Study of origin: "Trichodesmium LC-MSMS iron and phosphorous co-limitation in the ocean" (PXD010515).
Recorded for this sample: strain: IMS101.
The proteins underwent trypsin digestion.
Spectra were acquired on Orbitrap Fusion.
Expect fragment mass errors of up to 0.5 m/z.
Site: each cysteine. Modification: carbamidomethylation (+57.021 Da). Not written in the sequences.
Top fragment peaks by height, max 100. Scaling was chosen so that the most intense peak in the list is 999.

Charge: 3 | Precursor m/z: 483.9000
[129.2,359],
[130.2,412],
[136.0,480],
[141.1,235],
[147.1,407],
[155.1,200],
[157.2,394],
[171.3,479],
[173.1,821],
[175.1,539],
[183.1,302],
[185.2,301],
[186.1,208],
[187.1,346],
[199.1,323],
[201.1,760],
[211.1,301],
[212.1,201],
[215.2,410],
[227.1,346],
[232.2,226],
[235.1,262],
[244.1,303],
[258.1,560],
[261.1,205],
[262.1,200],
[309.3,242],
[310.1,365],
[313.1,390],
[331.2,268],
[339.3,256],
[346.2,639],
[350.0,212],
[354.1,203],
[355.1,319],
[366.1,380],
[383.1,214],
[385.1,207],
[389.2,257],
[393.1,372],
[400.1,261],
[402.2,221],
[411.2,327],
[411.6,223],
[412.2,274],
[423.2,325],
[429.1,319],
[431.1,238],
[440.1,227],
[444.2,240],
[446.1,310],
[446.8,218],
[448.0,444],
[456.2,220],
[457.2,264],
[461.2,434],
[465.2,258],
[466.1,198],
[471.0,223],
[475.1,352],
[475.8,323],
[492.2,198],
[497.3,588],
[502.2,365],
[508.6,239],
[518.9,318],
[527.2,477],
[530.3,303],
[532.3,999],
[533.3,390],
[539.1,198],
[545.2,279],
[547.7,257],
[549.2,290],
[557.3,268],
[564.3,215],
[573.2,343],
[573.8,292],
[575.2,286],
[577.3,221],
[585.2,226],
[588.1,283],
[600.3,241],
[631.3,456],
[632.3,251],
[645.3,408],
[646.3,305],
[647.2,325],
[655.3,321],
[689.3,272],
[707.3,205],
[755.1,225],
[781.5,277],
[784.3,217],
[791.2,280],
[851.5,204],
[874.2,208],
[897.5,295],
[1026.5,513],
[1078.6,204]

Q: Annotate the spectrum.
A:
147.1 → y1+
346.2 → y3+
461.2 → y4+
532.3 → y5+
645.3 → y6+
187.1 → b2+
258.1 → b3+
444.2 → y4-NH3+
355.1 → b4-H2O+
502.2 → b5-H2O+
573.2 → b6-H2O+
492.2 → a5+
533.3 → y5+ M+1

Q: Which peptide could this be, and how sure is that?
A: EGADFADVLADAQK - very high

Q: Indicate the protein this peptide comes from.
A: Homoserine dehydrogenase (Tery_4567, Q10W31), residues 169 to 182.

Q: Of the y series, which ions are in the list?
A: y1, y3, y4, y5 and y6.

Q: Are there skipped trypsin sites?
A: Missed cleavages: none.

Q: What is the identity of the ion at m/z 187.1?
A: The peak at m/z 187.1 belongs to b2+, i.e. the first 2 residues (EG), charge 1+.